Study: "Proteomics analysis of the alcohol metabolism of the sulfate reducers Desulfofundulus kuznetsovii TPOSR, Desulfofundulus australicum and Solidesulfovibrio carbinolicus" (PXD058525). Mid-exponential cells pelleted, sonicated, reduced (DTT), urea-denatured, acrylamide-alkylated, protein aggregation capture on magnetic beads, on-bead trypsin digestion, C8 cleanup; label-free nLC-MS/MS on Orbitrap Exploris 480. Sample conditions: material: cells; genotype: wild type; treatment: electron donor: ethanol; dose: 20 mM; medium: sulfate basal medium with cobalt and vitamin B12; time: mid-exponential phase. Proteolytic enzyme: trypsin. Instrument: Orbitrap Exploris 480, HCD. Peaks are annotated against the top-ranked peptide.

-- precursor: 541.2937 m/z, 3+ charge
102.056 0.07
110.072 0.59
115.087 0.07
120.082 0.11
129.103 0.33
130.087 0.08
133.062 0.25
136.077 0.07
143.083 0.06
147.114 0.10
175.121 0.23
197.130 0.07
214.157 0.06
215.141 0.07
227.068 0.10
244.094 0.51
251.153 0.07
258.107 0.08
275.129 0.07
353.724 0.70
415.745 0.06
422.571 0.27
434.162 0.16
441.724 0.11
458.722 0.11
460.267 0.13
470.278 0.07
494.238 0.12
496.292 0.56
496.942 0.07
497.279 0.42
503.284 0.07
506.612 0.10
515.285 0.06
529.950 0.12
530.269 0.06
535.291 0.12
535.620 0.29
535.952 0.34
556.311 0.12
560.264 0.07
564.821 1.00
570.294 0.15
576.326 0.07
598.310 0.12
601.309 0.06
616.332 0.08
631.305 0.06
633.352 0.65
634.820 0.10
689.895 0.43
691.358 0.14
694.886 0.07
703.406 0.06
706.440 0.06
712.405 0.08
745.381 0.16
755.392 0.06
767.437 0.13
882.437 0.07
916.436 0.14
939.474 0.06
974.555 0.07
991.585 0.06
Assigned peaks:
110.072 → imm. H
136.077 → imm. Y
175.121 → y1
227.068 → b2-NH3
244.094 → b2
251.153 → internal LH
275.129 → internal HH
353.724 → y5^2
422.571 → y10^3
458.722 → b8^2
460.267 → y11^3
494.238 → b4
496.292 → y8^2
535.291 → prec-H2O^3
535.620 → prec-NH3^3
535.952 → prec-NH3^3+i
556.311 → y9-NH3^2
564.821 → y9^2
576.326 → y4-NH3
631.305 → b5
633.352 → y10^2
689.895 → y11^2
706.440 → y5
916.436 → b8
974.555 → y8-NH3
991.585 → y8
Putative peptide: DQLHHGLDLYVRR
Chance of being right: 0.99
Modifications: none | Molecular formula: C71H112N24O20 | Precursor error: +6.6 ppm | Measured neutral mass: 1620.859 Da | Residues whose order the peaks leave open: D1-Q2, G6-D8, L9-R12